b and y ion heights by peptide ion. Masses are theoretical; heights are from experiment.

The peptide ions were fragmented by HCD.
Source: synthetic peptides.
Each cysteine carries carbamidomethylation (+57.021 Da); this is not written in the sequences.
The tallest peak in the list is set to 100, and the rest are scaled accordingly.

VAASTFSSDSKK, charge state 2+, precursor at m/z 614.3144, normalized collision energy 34
147.113 15 "y1+"; 171.113 100 "b2+"; 242.150 24 "b3+"; 275.208 5 "y2+"; 329.182 3 "b4+"; 362.240 19 "y3+"; 399.703 3 "y7++"; 450.227 10 "y8++"; 477.267 9 "y4+"; 493.743 15 "y9++"
529.262 23 "y10++"; 564.299 17 "y5+"; 564.780 20 "y11++"; 651.331 48 "y6+"; 798.399 61 "y7+"; 899.447 42 "y8+"; 986.479 63 "y9+"; 1057.516 71 "y10+"; 1128.553 29 "y11+"

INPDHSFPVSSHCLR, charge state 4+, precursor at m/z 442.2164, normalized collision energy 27
175.119 9 "y1+"; 228.134 24 "b2+"; 288.203 7 "y2+"; 293.150 11 "y4++"; 319.164 8 "y8+++"; 380.182 15 "y6++"; 442.884 30 "y11+++"; 448.234 15 "y3+"; 478.243 52 "y8++"; 481.226 6 "y12+++"
513.577 100 "y13+++"; 551.591 19 "y14+++"; 551.777 8 "y9++"; 585.293 11 "y4+"; 595.293 16 "y10++"; 663.822 16 "y11++"; 672.325 11 "y5+"; 759.357 42 "y6+"; 858.425 7 "y7+"; 955.478 9 "y8+"

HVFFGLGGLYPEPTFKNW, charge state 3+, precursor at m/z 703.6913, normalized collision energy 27
205.097 4 "y1+"; 237.135 6 "b2+"; 319.140 6 "y2+"; 351.192 3 "b6++"; 379.703 13 "b7++"; 384.203 2 "b3+"; 396.706 29 "y6++"; 408.214 17 "b8++"; 447.235 11 "y3+"; 464.756 10 "b9++"
509.753 65 "y8++"; 531.271 3 "b4+"; 546.287 2 "b10++"; 588.293 11 "b5+"; 591.285 21 "y9++"; 594.303 7 "y4+"; 594.814 1 "b11++"; 695.351 4 "y5+"; 701.377 15 "b6+"; 758.385 6 "b14++"
758.398 6 "b7+"; 792.404 80 "y6+"; 815.420 83 "b8+"; 863.435 2 "y15++"; 921.446 5 "y7+"; 928.504 100 "b9+"; 952.988 1 "b17++"; 1018.499 88 "y8+"; 1091.567 53 "b10+"; 1181.563 8 "y9+"
1317.663 6 "b12+"

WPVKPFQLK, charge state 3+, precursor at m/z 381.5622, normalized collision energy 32
147.113 27 "y1+"; 260.197 15 "y2+"; 268.166 2 "y4++"; 284.139 2 "b2+"; 316.692 8 "y5++"; 380.739 7 "y6++"; 388.255 13 "y3+"; 430.274 2 "y7++"; 478.800 11 "y8++"; 535.324 19 "y4+"
632.377 100 "y5+"; 760.472 38 "y6+"; 859.540 11 "y7+"

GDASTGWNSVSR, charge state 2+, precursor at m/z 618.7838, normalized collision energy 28
173.056 13 "b2+"; 175.119 23 "y1+"; 244.093 21 "b3+"; 262.151 17 "y2+"; 331.125 13 "b4+"; 361.219 7 "y3+"; 374.690 2 "y6++"; 448.251 20 "y4+"; 453.725 4 "y8++"; 489.194 1 "b6+"
497.241 3 "y9++"; 532.760 3 "y10++"; 562.294 42 "y5+"; 675.273 2 "b7+"; 748.374 37 "y6+"; 805.395 100 "y7+"; 906.443 59 "y8+"; 993.475 39 "y9+"; 1064.512 6 "y10+"

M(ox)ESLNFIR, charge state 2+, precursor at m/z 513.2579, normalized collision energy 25
175.119 22 "y1+"; 275.161 1 "y4++"; 277.085 51 "b2+"; 288.203 19 "y2+"; 331.703 1 "y5++"; 364.117 16 "b3+"; 375.219 1 "y6++"; 435.271 22 "y3+"; 439.740 1 "y7++"; 477.201 3 "b4+"
549.314 42 "y4+"; 591.244 3 "b5+"; 662.398 31 "y5+"; 738.313 3 "b6+"; 749.430 100 "y6+"; 851.397 1 "b7+"; 878.473 15 "y7+"

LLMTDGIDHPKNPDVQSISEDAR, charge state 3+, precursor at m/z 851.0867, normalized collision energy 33
175.119 48 "y1+"; 227.175 92 "b2+"; 246.156 100 "y2+"; 358.216 8 "b3+"; 577.258 26 "y5+"; 777.374 43 "y7+"; 778.389 38 "y14++"; 846.919 19 "y15++"; 904.432 20 "y16++"; 905.432 42 "y8+"
989.485 25 "y18++"; 996.482 13 "b9+"; 1004.501 37 "y9+"; 1046.998 15 "y19++"; 1093.535 31 "b10+"; 1097.522 34 "y20++"; 1119.528 17 "y10+"; 1163.042 35 "y21++"; 1216.580 49 "y11+"; 1219.584 12 "y22++"
1330.623 17 "y12+"; 1555.771 32 "y14+"

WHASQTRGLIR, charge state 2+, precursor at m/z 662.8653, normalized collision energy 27
175.119 100 "y1+"; 324.146 65 "b2+"; 395.183 16 "b3+"; 458.309 18 "y4+"; 465.778 11 "y8++"; 501.296 32 "y9++"; 569.826 32 "y10++"; 575.809 12 "b10++"; 867.422 14 "b7+"; 1001.585 13 "y9+"
1037.528 14 "b9+"; 1150.612 85 "b10+"